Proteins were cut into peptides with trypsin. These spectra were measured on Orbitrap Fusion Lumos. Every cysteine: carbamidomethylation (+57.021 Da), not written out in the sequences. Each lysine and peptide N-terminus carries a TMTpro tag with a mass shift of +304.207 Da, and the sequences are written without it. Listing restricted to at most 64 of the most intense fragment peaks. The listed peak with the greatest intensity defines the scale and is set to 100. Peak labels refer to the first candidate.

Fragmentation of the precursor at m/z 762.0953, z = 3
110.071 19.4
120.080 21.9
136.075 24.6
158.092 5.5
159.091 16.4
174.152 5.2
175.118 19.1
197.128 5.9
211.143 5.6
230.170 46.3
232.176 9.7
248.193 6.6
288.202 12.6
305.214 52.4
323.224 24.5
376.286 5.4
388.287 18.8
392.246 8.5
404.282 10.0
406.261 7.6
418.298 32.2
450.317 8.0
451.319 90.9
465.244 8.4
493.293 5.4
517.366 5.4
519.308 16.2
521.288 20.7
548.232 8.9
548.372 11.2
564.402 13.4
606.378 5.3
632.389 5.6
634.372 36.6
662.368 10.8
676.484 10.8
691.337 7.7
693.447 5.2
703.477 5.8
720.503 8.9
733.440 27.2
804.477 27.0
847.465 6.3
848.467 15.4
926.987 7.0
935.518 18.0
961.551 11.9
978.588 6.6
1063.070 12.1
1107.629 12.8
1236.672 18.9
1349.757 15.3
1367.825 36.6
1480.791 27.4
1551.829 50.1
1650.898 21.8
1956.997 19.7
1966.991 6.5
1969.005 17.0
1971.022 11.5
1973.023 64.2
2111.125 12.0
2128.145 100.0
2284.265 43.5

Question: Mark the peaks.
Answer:
y1	451.319
y3	720.503
y5	978.588
y6	1107.629
y7	1236.672
y8	1349.757
y9	1480.791
y10	1551.829
y11	1650.898
b1	392.246
b2	521.288
b3	634.372
b4	733.440
b5	804.477
b6	935.518
y3-17	703.477
a2	493.293
a3	606.378
parent	2284.265
cleaved tag	305.214

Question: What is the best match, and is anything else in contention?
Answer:
* SELVAMLEEEELRK, almost certain, 98%

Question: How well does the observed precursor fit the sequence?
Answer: Using the theoretical m/z of 762.0953, one obtains an error of 0.0 ppm.